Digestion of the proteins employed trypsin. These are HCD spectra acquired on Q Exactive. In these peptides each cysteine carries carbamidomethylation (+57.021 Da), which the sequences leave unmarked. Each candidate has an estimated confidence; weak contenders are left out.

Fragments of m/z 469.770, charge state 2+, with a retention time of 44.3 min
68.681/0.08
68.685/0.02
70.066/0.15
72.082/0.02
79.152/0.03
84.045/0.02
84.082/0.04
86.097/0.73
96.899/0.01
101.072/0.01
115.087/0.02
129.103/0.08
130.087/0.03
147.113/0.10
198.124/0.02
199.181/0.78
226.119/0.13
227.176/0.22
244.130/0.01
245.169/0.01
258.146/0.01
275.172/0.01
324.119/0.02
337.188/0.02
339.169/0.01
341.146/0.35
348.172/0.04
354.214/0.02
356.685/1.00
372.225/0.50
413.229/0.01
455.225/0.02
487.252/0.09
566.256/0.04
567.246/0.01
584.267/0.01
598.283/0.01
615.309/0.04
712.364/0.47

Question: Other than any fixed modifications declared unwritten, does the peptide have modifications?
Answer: No modifications to list.

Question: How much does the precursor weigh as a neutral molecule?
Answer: 937.525 Da = 2 × (m/z − 1.00728).

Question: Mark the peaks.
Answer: 147.11 (y1), 275.17 (y2), 372.23 (y3), 487.25 (y4), 244.13 (y4^2), 615.31 (y5), 712.36 (y6), 356.69 (y6^2), 413.23 (y7^2), 227.18 (b2), 129.10 (y1-18), 130.09 (y1-17), 258.15 (y2-17), 354.21 (y3-18), 598.28 (y5-17), 348.17 (y6-17^2), 199.18 (a2), 198.12 (int(PQ-28)), 226.12 (int(PQ)), 341.15 (int(PQD)), 566.26 (int(PQDPQ)), 70.07 (imm(P)), 84.05 (imm(Q-17)), 84.08 (imm(K-17)), 86.10 (imm(L/I)), 101.07 (imm(Q))

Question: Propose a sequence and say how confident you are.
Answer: LLPQDPQK
ID confidence: 99%

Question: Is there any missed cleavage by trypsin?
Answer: It has none.

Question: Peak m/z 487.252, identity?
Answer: The peak at m/z 487.252 belongs to y4, i.e. the last 4 residues (DPQK), charge 1+.

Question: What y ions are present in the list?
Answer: y1, y2, y3, y4, y5, y6 and y7.